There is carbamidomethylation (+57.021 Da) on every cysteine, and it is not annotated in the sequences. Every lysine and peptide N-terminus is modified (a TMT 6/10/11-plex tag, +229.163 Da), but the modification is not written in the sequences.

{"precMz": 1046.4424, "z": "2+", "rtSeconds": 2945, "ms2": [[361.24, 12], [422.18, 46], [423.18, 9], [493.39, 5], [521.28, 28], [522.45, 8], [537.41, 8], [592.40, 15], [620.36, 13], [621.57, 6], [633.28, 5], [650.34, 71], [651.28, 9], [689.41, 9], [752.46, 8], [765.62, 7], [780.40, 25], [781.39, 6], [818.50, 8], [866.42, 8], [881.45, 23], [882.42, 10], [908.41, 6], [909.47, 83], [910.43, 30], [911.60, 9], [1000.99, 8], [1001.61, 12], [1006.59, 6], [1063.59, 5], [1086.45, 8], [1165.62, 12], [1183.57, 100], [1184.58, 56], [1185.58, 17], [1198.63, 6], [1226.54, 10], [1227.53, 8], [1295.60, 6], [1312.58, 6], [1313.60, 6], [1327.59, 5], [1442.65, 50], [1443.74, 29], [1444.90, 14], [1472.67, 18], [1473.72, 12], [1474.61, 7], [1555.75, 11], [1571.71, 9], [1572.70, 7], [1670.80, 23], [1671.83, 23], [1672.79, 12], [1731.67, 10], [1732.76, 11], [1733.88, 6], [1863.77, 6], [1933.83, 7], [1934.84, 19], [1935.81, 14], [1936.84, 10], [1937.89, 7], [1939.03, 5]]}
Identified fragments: 422.18 -> y(3) | 537.41 -> y(4) | 650.34 -> y(5) | 1086.45 -> y(9) | 1183.57 -> y(10) | 1312.58 -> y(11) | 1472.67 -> y(12) | 1571.71 -> y(13) | 1731.67 -> y(14) | 361.24 -> b(1) | 521.28 -> b(2) | 620.36 -> b(3) | 780.40 -> b(4) | 909.47 -> b(5) | 1006.59 -> b(6) | 1063.59 -> b(7) | 1226.54 -> b(8) | 1327.59 -> b(9) | 1442.65 -> b(10) | 1555.75 -> b(11) | 1670.80 -> b(12) | 633.28 -> y(5)-NH3 | 1165.62 -> y(10)-H2O | 1295.60 -> y(11)-NH3 | 493.39 -> a(2) | 592.40 -> a(3) | 752.46 -> a(4) | 881.45 -> a(5) | 1198.63 -> a(8) | 423.18 -> y(3) isotope | 522.45 -> b(2) isotope | 651.28 -> y(5) isotope | 781.39 -> b(4) isotope | 910.43 -> b(5) isotope | 1184.58 -> y(10) isotope | 1227.53 -> b(8) isotope | 1443.74 -> b(10) isotope | 1473.72 -> y(12) isotope | 1572.70 -> y(13) isotope | 1671.83 -> b(12) isotope | 1732.76 -> y(14) isotope
Sequence: MCVCEPGYTDIDCSR - 0.99
Theoretical neutral mass: 2090.8733 Da
Mass error: -1.4 ppm
Bonds covered: 12 of 14
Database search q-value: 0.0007
Neutral mass: 2090.870 Da
Residues the ladder does not order: C13-R15

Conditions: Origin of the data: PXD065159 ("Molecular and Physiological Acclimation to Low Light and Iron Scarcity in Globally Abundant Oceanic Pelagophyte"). The sample was taken from Pelagomonas calceolata. Sample details: strain: CCMP1756; material: cells; medium: Aquil synthetic seawater; mixed conditions: iron replete, deplete and resupply at high and low light, day and night, plus pooled reference; fraction: 3. The protease used was trypsin. Instrument and fragmentation method: LTQ Orbitrap Velos, CID. Expect fragment mass errors of up to 0.5 m/z.